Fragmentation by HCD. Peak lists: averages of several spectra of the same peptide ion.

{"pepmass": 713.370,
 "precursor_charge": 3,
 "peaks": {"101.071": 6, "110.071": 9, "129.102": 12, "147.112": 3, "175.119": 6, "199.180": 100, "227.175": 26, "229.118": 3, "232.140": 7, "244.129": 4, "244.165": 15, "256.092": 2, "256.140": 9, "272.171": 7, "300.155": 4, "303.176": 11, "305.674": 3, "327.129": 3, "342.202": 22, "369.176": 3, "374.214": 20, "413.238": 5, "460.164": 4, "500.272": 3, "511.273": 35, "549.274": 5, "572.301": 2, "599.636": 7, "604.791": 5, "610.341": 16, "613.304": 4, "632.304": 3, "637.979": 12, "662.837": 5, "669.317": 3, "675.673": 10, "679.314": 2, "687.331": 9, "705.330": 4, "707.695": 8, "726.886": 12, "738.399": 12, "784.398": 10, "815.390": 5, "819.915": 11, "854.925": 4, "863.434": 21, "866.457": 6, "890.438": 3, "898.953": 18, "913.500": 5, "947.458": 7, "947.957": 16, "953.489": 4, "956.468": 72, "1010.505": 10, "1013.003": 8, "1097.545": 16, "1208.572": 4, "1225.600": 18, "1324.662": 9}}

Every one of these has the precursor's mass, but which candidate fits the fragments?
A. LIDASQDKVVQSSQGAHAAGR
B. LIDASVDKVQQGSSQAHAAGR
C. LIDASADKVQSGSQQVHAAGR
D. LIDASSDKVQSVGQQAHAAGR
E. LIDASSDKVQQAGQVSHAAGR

C, i.e. LIDASADKVQSGSQQVHAAGR.

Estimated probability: 0.99
Fragment matches: 101.071 is imm. Q | 110.071 is imm. H | 175.119 is y1 | 199.180 is a2 | 227.175 is b2 | 229.118 is int(ID) | 232.140 is y2 | 244.129 is int(DK) | 256.140 is y5^2 | 300.155 is int(IDA) | 303.176 is y3 | 305.674 is y6^2 | 342.202 is b3 | 374.214 is y4 | 413.238 is b4 | 500.272 is b5 | 511.273 is y5 | 549.274 is y11^2 | 599.636 is y18^3 | 604.791 is y12-NH3^2 | 610.341 is y6 | 613.304 is y12^2 | 637.979 is y19^3 | 662.837 is y13^2 | 675.673 is y20^3 | 707.695 is prec-NH3^3 | 726.886 is y14^2 | 738.399 is y7 | 784.398 is y15^2 | 819.915 is y16^2 | 854.925 is y17-NH3^2 | 863.434 is y17^2 | 866.457 is y8 | 890.438 is y18-NH3^2 | 898.953 is y18^2 | 913.500 is b9 | 947.458 is y19-H2O^2 | 947.957 is y19-NH3^2 | 953.489 is y9 | 956.468 is y19^2 | 1010.505 is y10 | 1013.003 is y20^2 | 1097.545 is y11 | 1208.572 is y12-NH3 | 1225.600 is y12 | 1324.662 is y13